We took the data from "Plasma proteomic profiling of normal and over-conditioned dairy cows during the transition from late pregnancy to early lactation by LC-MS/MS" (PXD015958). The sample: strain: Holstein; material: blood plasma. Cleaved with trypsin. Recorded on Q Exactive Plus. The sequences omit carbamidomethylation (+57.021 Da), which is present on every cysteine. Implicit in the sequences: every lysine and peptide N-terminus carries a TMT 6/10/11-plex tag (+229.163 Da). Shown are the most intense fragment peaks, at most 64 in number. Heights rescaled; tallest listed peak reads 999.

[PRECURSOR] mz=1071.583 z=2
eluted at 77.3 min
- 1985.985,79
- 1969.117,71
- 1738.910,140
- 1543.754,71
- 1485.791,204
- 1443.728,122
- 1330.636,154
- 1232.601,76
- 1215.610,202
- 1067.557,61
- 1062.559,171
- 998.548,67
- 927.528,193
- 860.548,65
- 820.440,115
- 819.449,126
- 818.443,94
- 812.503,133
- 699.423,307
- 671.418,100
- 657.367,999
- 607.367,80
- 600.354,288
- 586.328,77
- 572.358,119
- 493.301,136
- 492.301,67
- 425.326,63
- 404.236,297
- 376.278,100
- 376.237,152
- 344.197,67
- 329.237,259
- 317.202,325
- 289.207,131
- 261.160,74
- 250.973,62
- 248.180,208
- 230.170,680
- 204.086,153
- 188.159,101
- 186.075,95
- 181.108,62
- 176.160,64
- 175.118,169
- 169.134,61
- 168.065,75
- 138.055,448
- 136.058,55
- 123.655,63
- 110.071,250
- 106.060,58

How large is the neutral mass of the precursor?
Applying (m/z − 1.00728) × 2 yields 2141.151 Da.

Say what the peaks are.
175.118	y1 +R
586.328	y5
657.367	y6 +A
1215.610	y12
1330.636	y13 +D
1443.728	y14 +I
1738.910	y17 +PVV
317.202	b1 +S
404.236	b2 +S
600.354	b4 +PV
699.423	b5 +V
812.503	b6 +I
927.528	b7 +D
998.548	b8 +A
1485.791	b13
289.207	a1
376.237	a2
572.358	a4
1062.559	precursor-H2O++
230.170	cleaved tag

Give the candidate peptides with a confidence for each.
SSPVVIDASTAIDAPSNLR, 99%

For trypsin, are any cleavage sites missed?
No missed sites.

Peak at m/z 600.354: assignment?
m/z: 600.354 | Ion: b4 | Description: the first 4 residues (SSPV), charge 1+

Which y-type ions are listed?
y1, y5, y6, y12, y13, y14 and y17.